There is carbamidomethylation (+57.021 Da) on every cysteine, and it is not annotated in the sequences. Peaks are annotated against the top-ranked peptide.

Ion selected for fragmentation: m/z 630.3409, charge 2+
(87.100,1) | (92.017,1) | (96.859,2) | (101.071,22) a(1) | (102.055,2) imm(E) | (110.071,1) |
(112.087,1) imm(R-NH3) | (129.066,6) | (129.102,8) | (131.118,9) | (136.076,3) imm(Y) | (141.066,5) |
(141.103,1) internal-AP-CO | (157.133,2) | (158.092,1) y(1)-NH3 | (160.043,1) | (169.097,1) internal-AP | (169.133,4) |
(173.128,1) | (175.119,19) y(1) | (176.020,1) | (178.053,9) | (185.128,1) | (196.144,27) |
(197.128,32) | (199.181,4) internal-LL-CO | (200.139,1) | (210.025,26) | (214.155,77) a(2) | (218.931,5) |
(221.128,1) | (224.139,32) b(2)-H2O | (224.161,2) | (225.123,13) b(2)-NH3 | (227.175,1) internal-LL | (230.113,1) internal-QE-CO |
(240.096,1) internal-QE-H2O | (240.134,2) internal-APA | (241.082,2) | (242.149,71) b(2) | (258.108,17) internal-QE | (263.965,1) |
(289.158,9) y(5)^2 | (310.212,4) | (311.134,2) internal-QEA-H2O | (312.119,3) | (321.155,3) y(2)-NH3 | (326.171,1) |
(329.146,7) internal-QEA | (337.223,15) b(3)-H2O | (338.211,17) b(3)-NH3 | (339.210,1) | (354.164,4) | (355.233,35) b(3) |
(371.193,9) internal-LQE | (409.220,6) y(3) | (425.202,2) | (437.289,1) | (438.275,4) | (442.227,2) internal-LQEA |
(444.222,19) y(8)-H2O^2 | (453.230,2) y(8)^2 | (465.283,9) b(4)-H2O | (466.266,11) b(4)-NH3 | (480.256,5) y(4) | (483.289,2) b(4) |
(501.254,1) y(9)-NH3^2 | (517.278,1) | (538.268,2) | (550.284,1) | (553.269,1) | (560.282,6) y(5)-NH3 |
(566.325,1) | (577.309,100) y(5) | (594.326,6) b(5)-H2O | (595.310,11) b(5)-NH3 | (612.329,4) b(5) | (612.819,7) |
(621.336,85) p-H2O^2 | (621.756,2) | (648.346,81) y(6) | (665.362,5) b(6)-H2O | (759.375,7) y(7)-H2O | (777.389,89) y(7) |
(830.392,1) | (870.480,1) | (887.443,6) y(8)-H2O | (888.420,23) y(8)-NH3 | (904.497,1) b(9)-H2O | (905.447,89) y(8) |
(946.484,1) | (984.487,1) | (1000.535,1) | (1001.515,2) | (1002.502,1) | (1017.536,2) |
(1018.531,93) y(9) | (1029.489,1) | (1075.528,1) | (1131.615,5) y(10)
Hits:
  QLLQEAPAAYR (99%)
Elemental formula: C56H90N16O17
Theoretical neutral mass: 1258.6670 Da
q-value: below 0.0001
Species: Pseudomonas aeruginosa

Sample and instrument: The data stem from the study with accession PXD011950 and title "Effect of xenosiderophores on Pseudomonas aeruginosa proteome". The specimen is from Pseudomonas aeruginosa PAO1. Conditions of this sample: strain: PAO1; material: cell lysate; medium: iron-starvation medium. The peptides come from proteins digested with trypsin. The instrument in this experiment was Q Exactive.